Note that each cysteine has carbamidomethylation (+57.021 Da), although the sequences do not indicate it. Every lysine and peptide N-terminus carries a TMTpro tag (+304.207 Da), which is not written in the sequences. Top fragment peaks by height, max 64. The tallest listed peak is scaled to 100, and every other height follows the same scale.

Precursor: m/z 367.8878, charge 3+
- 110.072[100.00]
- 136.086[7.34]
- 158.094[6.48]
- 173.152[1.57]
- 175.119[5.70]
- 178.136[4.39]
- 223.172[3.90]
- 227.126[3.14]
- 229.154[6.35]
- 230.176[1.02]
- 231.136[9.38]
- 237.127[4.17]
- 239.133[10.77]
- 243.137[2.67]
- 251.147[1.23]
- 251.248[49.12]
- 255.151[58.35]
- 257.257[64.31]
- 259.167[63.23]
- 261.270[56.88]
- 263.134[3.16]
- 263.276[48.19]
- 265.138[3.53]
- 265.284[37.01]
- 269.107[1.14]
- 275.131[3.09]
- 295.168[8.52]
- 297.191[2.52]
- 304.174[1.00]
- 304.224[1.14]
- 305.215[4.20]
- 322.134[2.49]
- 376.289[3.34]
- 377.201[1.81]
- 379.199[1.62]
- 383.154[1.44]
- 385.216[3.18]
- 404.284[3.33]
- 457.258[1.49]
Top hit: VALHMAR
Estimated probability: 80%
Observed mass: 1100.642 Da
Assignments: imm H 110.072, y1-NH3+ 158.094, y1+ 175.119, whole tag 305.215, a1+ 376.289, y3+ 377.201, b1+ 404.284

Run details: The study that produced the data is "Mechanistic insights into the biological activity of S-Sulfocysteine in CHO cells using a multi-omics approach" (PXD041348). Species of origin: Cricetulus griseus. Sample details: run type: fraction series; strain: CHO-K1 GS; material: cells; extract: tryptic peptides, high pH reversed-phase fraction; fraction: fraction 4. The protein sample was treated with trypsin for digestion. The instrument was timsTOF Pro.